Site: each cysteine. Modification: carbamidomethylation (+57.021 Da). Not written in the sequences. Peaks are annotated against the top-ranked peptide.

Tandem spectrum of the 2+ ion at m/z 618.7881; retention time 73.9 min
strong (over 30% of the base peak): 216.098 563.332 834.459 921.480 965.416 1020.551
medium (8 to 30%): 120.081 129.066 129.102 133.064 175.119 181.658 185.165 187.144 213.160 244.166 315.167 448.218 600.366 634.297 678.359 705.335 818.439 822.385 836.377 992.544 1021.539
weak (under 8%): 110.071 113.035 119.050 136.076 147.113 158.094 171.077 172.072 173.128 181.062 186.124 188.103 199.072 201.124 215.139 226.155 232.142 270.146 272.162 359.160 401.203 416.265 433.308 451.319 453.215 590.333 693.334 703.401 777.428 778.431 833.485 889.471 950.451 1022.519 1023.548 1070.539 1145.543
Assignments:
175.119: y1+
232.142: y2+
448.218: y4+
634.297: y5+
705.335: y6+
836.377: y7+
965.416: y8+
272.162: b3+
401.203: b4+
158.094: y1-NH3+
244.166: a3+
Ranking:
1. TGIEMAWSEGR	very high
Chemical formula: C52H81N15O18S | Monoisotopic mass: 1235.5605 Da | Precursor mass error: +0.9 ppm | Intensity explained: 22% | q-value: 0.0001 | Protein match: Acetyl-coenzyme A synthetase (acsA, P9WQD1) | Residues: 222-232 | Organism: Mycobacterium tuberculosis | Observed mass: 1235.562 Da | Residues the ladder does not order: T1-I3, S8-E9
Looks chimeric with: TNVSGVDFQLR (2+), giving b2+ 216.098, b3+ 315.167, y3+ 416.265, y4+ 563.332, y5+ 678.359, y6+ 777.428, y8+ 921.480, y9+ 1020.551

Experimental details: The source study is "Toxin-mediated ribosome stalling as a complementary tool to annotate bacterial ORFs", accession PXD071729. The sample was obtained from Mycobacterium tuberculosis H37Rv. Protease used: trypsin. The instrument in this experiment was Orbitrap Eclipse.